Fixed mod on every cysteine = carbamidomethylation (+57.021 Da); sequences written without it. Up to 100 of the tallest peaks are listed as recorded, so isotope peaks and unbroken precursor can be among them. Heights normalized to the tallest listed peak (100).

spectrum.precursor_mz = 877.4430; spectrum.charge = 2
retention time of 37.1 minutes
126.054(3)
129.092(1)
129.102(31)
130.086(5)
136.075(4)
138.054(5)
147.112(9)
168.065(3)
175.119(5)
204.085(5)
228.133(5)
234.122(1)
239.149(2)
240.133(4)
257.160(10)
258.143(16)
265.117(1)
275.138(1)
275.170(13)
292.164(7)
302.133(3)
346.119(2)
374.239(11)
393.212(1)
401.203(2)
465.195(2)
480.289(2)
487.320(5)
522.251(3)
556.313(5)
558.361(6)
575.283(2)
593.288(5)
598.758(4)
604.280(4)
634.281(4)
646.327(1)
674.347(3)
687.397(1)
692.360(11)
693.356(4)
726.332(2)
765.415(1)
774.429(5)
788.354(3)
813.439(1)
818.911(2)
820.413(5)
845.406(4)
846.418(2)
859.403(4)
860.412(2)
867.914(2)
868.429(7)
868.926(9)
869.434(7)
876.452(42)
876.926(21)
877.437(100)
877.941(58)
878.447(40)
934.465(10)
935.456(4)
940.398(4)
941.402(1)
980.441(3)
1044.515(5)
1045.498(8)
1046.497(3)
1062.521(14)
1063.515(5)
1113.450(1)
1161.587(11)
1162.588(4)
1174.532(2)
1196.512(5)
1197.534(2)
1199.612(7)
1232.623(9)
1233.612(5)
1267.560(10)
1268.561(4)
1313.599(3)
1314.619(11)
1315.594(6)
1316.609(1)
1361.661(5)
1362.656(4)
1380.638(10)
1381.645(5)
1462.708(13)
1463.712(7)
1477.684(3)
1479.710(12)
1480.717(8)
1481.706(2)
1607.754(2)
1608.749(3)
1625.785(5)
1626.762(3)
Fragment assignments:
147.112: y1 +K
275.170: y2 +Q
374.239: y3 +V
487.320: y4 +L
558.361: y5 +A
687.397: y6 +E
774.429: y7 +S
934.465: y8 +C
1062.521: y9 +Q
1161.587: y10 +V
1232.623: y11 +A
1361.661: y12 +E
1462.708: y13 +T
1625.785: y14 +Y
292.164: b2 +KY
393.212: b3 +T
522.251: b4 +E
593.288: b5 +A
692.360: b6 +V
820.413: b7 +Q
980.441: b8 +C
1196.512: b10 +SE
598.758: b10²⁺
1267.560: b11 +A
634.281: b11²⁺
1380.638: b12 +L
1479.710: b13 +V
1607.754: b14 +Q
129.102: y1-H2O
130.086: y1-NH3
257.160: y2-H2O
258.143: y2-NH3
1044.515: y9-H2O
1045.498: y9-NH3
1608.749: y14-NH3
275.138: b2-NH3
575.283: b5-H2O
674.347: b6-H2O
868.429: prec-H2O²⁺
868.926: prec-NH3²⁺
877.437: prec²⁺
228.133: internal-VQ
265.117: internal-YT
302.133: internal-TEA
401.203: internal-TEAV
465.195: internal-YTEA
136.075: imm Y
869.434: prec-NH3²⁺ M+1
877.941: prec²⁺ M+1
878.447: prec²⁺ M+2
1046.497: y9-NH3 M+1
1063.515: y9 M+1
1162.588: y10 M+1
1268.561: b11 M+1
1362.656: y12 M+1
1381.645: b12 M+1
1463.712: y13 M+1
1480.717: b13 M+1
Proposed peptide: KYTEAVQCSEALVQK [almost certain]
Modified residues: only the fixed ones
Monoisotopic mass: 1752.8716 Da
Mass error: -0.1 ppm
Share of listed intensity explained: 75%
Bond coverage: 14 of 14
Protein match: PCI domain-containing protein (100114055, A0A7M7G7B9)
Protein positions: 143-157
Species: Nasonia vitripennis
Neutral mass: 1752.871 Da
Order taken from the database: none

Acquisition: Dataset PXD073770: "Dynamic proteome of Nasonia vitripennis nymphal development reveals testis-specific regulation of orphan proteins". The sample was sourced from Nasonia vitripennis. For digestion, trypsin was used. Tandem mass spectra were obtained on Q Exactive HF.